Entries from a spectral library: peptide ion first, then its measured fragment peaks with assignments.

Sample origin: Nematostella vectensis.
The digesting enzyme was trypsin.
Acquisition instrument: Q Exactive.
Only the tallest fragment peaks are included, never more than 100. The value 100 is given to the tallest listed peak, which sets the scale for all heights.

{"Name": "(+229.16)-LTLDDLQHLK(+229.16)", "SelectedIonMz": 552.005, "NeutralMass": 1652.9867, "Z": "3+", "peak_list": {"101.071": [6, "imm. Q"],"102.055": 9,"110.071": [35, "imm. H"],"111.073": [1, "imm. H M+1"],"120.081": 3,"136.075": 2,"175.119": 2,"176.159": 4,"188.159": 2,"201.123": 2,"220.119": 1,"221.103": 3,"223.155": 3,"229.118": 2,"230.170": [24, "whole tag"],"240.097": 1,"248.113": 1,"248.180": 1,"249.097": 5,"251.150": 2,"301.206": 2,"315.258": [4, "a1"],"343.253": [8, "b1"],"375.271": 1,"376.275": [38, "y1"],"400.275": 6,"444.301": [4, "b2"],"468.266": 2,"485.293": 1,"485.363": 1,"488.356": 1,"489.359": [24, "y2"],"499.343": 1,"513.359": 4,"532.376": 1,"543.369": 7,"567.334": 2,"584.361": 2,"590.369": 3,"612.426": 2,"626.417": [19, "y3"],"644.415": [2, "a4"],"672.411": [24, "b4"],"703.454": 1,"713.417": 1,"727.452": 6,"731.426": 2,"736.465": [4, "y4-H2O"],"737.448": [2, "y4-NH3"],"743.485": 1,"745.464": 2,"754.474": [1, "y4"],"760.474": 7,"771.479": 11,"848.479": 2,"872.528": [1, "a6"],"873.558": 3,"881.529": 3,"883.516": 1,"900.521": [12, "b6"],"917.547": 2,"927.572": 1,"944.596": 6,"945.593": 17,"981.596": 3,"1000.584": [2, "a7"],"1028.579": [7, "b7"],"1102.720": 100,"1165.639": [2, "b8"],"1427.865": 16,"1636.965": 3}}
P(correct): 99%

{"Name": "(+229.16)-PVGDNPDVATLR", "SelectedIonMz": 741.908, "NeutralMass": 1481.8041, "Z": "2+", "peak_list": {"101.071": 2,"102.055": 2,"110.071": 6,"112.050": 3,"112.087": [7, "imm. R-NH3"],"115.086": 2,"116.070": 2,"120.080": 4,"124.075": 2,"133.043": 2,"136.075": 4,"138.054": 4,"140.047": 7,"156.113": 4,"158.091": [8, "y1-NH3"],"158.135": 6,"166.060": 3,"168.065": 3,"169.133": 2,"171.075": 2,"175.118": [45, "y1"],"176.159": 11,"182.057": 2,"185.091": [2, "int(PD-CO)"],"187.143": [5, "int(TL-CO)"],"188.159": 11,"192.075": 2,"197.128": [2, "int(TL-H2O)"],"204.086": 3,"213.086": [10, "int(PD)"],"215.138": [5, "int(TL)"],"229.166": 2,"230.169": [85, "whole tag"],"248.180": 7,"254.148": 2,"266.149": 1,"271.175": [7, "y2-NH3"],"284.088": 2,"284.159": 2,"288.202": [5, "y2"],"307.105": 4,"309.690": 1,"312.153": [2, "int(PDV)"],"345.196": 2,"372.222": [6, "y3-NH3"],"376.273": 7,"389.249": [3, "y3"],"398.295": [13, "a2"],"426.195": [2, "int(NPDV)"],"426.290": [18, "b2"],"440.223": 2,"443.259": [2, "y4-NH3"],"454.219": 5,"460.285": [5, "y4"],"462.734": 5,"474.817": 3,"483.311": [3, "b3"],"500.336": 2,"512.266": 6,"515.329": 1,"526.353": 2,"541.340": [2, "y5-H2O"],"547.787": 2,"559.353": [74, "y5"],"598.337": [46, "b4"],"604.355": 2,"615.366": 2,"657.352": [3, "y6-NH3"],"667.361": 1,"674.381": [3, "y6"],"684.386": [2, "a5"],"688.369": 4,"709.863": 2,"711.892": 2,"712.379": [25, "b5"],"715.364": 2,"754.406": [2, "y7-NH3"],"771.432": [16, "y7"],"809.433": [2, "b6"],"868.450": [6, "y8-NH3"],"885.474": [50, "y8"],"907.432": [2, "b7-NH3"],"924.457": [55, "b7"],"983.473": [2, "y9-NH3"],"1000.500": [4, "y9"],"1023.529": [10, "b8"],"1037.571": 1,"1057.521": [21, "y10"],"1094.562": [9, "b9"],"1156.597": [7, "y11"],"1177.600": [6, "b10-H2O"],"1195.605": [4, "b10"],"1253.643": 27,"1281.651": 2,"1307.656": 19,"1321.542": 2,"1324.680": 12,"1325.676": 100,"1438.778": 9,"1464.795": 9}}
P(correct): 99%

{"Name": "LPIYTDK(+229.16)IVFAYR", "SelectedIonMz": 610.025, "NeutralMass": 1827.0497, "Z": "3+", "peak_list": {"110.071": 9,"112.087": [4, "imm. R-NH3"],"115.087": 2,"116.071": 3,"120.081": [20, "imm. F"],"136.075": [18, "imm. Y"],"157.108": [1, "y1-H2O"],"158.092": [5, "y1-NH3"],"158.136": 3,"175.119": [30, "y1"],"176.159": 4,"183.149": [98, "a2"],"206.092": 3,"211.143": [47, "b2"],"230.170": [18, "whole tag"],"235.107": [1, "int(AY)"],"237.123": 1,"247.144": [1, "int(VF)"],"248.180": 3,"249.159": [4, "int(IY-CO)"],"277.154": [2, "int(IY)"],"288.202": 1,"306.216": [1, "b3-H2O"],"311.105": 3,"319.712": 4,"321.155": [7, "y2-NH3"],"324.227": [2, "b3"],"338.181": [4, "y2"],"343.254": 2,"355.069": 3,"369.203": 2,"374.206": [5, "int(PIY)"],"376.253": 1,"376.275": 4,"392.193": [2, "y3-NH3"],"409.219": [3, "y3"],"473.290": [1, "int(DK(+229.16))"],"516.817": 1,"522.314": 4,"529.352": 3,"539.260": [2, "y4-NH3"],"556.286": [13, "y4"],"562.849": 2,"574.337": [3, "int(TDK(+229.16))"],"586.375": [1, "int(DK(+229.16)I)"],"590.279": [1, "int(PIYTD)"],"602.829": 1,"648.400": 3,"655.354": [12, "y5"],"666.412": 15,"687.421": [2, "int(TDK(+229.16)I)"],"708.371": 4,"730.907": 3,"737.401": [7, "int(YTDK(+229.16))"],"752.419": 3,"768.438": [6, "y6"],"779.496": 6,"786.490": 2,"808.964": 2,"822.491": 2,"850.485": 6,"862.536": 4,"878.561": 1,"947.538": [3, "int(PIYTDK(+229.16))"],"949.553": 2,"963.564": 1,"967.570": 1,"968.567": 5,"993.590": 4,"1060.621": [3, "b7"],"1096.619": 2,"1107.632": 3,"1125.696": [36, "y7"],"1167.652": 2,"1176.657": 2,"1183.643": 1,"1184.642": 4,"1193.682": 1,"1218.738": 7,"1221.673": 3,"1227.656": 2,"1240.721": [15, "y8"],"1297.748": 2,"1314.689": 2,"1329.678": 2,"1330.702": 3,"1341.769": [44, "y9"],"1346.708": 4,"1347.706": 13,"1459.786": 3,"1460.790": 7,"1486.821": [8, "y10-H2O"],"1504.832": [100, "y10"],"1556.846": 1,"1557.828": 2,"1578.764": 4,"1599.903": [4, "y11-H2O"],"1617.915": [40, "y11"],"1714.969": [10, "y12"],"1725.825": 2}}
P(correct): 99%